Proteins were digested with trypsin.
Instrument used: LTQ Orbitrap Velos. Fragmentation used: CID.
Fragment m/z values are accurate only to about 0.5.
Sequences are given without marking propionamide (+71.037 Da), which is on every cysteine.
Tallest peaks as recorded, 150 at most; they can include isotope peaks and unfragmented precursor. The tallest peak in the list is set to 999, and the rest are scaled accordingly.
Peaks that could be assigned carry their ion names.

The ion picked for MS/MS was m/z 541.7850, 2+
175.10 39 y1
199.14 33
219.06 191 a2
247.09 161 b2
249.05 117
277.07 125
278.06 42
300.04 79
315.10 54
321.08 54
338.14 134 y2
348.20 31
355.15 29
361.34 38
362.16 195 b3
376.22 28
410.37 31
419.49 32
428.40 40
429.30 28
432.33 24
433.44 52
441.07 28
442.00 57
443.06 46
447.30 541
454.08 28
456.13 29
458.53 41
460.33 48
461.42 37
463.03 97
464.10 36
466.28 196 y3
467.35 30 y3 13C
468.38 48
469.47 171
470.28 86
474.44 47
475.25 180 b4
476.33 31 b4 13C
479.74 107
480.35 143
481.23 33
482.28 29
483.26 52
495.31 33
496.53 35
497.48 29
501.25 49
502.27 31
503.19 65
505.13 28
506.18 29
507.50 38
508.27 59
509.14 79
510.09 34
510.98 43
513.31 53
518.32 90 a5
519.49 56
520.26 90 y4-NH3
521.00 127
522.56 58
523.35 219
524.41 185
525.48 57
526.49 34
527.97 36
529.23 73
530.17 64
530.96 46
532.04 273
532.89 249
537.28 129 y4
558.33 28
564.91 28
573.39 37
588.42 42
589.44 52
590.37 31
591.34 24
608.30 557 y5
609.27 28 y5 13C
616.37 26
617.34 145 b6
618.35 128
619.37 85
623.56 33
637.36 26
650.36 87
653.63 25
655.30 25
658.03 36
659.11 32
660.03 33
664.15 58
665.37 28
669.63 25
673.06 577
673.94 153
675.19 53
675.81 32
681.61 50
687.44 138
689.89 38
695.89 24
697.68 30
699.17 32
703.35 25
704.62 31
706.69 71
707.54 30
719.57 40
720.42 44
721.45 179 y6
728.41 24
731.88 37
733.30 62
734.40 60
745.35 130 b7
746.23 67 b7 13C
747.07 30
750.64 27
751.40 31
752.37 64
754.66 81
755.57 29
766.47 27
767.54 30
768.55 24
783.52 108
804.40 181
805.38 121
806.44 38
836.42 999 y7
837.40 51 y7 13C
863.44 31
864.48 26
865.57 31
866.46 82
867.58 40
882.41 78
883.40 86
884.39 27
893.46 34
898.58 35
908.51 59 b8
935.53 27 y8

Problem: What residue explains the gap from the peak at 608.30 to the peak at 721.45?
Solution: Gap of 113.15 observed, consistent with residue mass 113.08 for leucine or isoleucine (L/I).

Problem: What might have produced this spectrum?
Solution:
1. FVDLAAQYR (prob. 99%)

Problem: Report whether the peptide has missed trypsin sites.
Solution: Missed cleavages: none.

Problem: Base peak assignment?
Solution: The annotation at m/z 836.42 is y7, which stands for the last 7 residues (DLAAQYR), charge 1+.